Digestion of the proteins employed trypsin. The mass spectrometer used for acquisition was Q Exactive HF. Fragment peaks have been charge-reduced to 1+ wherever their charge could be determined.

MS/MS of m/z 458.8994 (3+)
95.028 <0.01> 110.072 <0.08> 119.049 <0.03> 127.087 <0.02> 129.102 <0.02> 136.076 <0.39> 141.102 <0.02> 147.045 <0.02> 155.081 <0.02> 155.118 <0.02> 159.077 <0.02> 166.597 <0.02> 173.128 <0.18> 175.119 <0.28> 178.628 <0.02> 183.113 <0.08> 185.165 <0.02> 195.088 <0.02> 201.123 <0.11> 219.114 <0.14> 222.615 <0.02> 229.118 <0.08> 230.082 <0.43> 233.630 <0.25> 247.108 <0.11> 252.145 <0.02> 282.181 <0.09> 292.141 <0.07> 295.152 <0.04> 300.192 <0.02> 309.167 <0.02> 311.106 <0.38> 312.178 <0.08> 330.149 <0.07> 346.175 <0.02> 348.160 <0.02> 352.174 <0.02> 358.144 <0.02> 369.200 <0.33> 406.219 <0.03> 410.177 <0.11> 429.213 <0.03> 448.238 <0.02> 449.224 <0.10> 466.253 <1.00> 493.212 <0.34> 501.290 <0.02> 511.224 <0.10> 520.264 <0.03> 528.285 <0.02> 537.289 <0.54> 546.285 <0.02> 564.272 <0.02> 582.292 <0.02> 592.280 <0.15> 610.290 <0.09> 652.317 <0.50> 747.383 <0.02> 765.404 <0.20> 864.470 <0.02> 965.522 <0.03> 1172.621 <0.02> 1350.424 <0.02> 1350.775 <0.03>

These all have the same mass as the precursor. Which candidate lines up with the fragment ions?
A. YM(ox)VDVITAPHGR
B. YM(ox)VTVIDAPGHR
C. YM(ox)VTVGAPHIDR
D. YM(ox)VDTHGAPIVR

It is B, YM(ox)VTVIDAPGHR. The counts of b and y ions that match are 8 for A, 14 for B, 8 for C and 4 for D.

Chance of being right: 99%
Assigned peaks: 110.072 (imm H), 127.087 (int PG-CO), 136.076 (imm Y), 155.081 (int PG), 173.128 (int VT-CO), 175.119 (y1), 183.113 (int VT-H2O), 195.088 (int GH), 201.123 (int VT), 229.118 (int ID), 233.630 (y4++), 247.108 (b2-CH4SO), 282.181 (int VTV-H2O), 292.141 (int PGH), 295.152 (y2-NH3), 300.192 (int VTV), 311.106 (b2), 312.178 (y2), 330.149 (int M(ox)VT-H2O), 346.175 (b3-CH4SO), 348.160 (int M(ox)VT), 352.174 (y3-NH3), 369.200 (y3), 410.177 (b3), 449.224 (y4-NH3), 466.253 (y4), 493.212 (b4-H2O), 511.224 (b4), 520.264 (y5-NH3), 537.289 (y5), 592.280 (b5-H2O), 610.290 (b5), 652.317 (y6), 765.404 (y7), 864.470 (y8), 965.522 (y9)